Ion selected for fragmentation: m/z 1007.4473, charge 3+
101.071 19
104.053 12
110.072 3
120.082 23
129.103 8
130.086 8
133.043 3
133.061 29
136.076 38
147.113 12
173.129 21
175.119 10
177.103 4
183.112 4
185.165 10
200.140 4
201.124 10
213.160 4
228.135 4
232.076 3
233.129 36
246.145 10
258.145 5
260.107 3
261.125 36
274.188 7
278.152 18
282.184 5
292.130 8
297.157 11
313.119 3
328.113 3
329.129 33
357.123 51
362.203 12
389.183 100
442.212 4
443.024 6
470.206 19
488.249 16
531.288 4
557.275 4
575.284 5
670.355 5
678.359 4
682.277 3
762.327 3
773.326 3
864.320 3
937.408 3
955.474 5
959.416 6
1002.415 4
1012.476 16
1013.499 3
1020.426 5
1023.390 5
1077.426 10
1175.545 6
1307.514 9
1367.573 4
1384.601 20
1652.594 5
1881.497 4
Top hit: MQQTGSHSYIYGFEESYGYNFGAEVR [fairly confident]
Modified residues: none; Chemical formula: C135H186N34O44S; Theoretical neutral mass: 3019.3083 Da; Error: +3.9 ppm; Share of listed intensity explained: 21%; Bonds covered: 9 of 25; Source protein: Phospho-sugar mutase (pgcA, A0A0B7H150); Position in protein: 395-420; Neutral mass: 3019.320 Da
Peak annotations: immonium Q 101.071, immonium M 104.053, immonium H 110.072, immonium F 120.082, immonium Y 136.076, y1 175.119, b2 260.107, y2 274.188, y5 531.288, y6 678.359, y8 955.474, b9-H2O 1002.415, y9 1012.476, b9 1020.426, y10 1175.545

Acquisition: Digestion protease: trypsin. Note that the instrument was Q Exactive.